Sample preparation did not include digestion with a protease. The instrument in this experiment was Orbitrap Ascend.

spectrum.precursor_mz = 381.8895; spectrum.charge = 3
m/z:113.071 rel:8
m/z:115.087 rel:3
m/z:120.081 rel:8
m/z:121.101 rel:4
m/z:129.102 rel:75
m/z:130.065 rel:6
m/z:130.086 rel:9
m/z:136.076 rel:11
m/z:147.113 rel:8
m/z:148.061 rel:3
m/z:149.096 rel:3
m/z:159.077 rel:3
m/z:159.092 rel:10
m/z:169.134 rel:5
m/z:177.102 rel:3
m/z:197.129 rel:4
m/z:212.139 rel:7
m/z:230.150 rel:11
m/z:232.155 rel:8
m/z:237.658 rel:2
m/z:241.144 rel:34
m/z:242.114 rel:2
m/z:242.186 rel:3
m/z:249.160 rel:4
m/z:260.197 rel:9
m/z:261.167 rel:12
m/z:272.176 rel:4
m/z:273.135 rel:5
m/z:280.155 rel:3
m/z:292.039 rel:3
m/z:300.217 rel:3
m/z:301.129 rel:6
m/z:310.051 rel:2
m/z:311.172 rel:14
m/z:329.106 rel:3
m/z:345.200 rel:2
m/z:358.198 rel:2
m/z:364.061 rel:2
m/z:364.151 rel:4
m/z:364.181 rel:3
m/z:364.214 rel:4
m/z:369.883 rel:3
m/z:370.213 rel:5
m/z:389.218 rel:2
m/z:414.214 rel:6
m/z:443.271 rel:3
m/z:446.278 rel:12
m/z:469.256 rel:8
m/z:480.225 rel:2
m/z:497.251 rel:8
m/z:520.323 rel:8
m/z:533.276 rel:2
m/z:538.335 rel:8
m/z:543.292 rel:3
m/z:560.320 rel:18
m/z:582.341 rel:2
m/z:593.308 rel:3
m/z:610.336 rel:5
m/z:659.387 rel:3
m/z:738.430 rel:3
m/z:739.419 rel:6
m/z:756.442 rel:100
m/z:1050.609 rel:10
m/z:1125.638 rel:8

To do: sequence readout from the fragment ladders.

With a charge of 3+, the precursor at m/z 381.8895 amounts to 1142.647 Da as a neutral molecule.

y ladder, starting at 19.018 for water plus a proton, read from the C-terminus:
y1 147.113: +128.095 = K
y2 260.197: +113.084 = L/I
y3 446.278: +186.081 = W
y4 560.320: +114.042 = N
y5 659.387: +99.067 = V
y6 756.442: +97.055 = P
Remainder from the last y ion to MH+: 387.21 = an unassigned stretch

These steps get as far as [gap 387.21]PVNWLK, leaving the gaps open. L is written for L/I.

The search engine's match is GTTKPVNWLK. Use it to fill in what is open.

387.21 Da is GTTK, whose residues add up to 387.212.
Its calculated mass is 1142.645 Da, and the precursor gives 1142.647.

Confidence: very high, 99%
Matched peaks: 756.442 y6, 129.102 y1-18, 560.320 y4, 311.172 PVN internal, 446.278 y3, 159.092 W immonium, 260.197 y2, 130.086 y1-17, 497.251 PVNW internal, 147.113 y1, 739.419 y6-17, 414.214 NWL internal, 370.213 b4-18, 610.336 PVNWL internal, 659.387 y5, 543.292 y4-17, 159.077 b2, 242.186 y2-18, 242.114 b3-18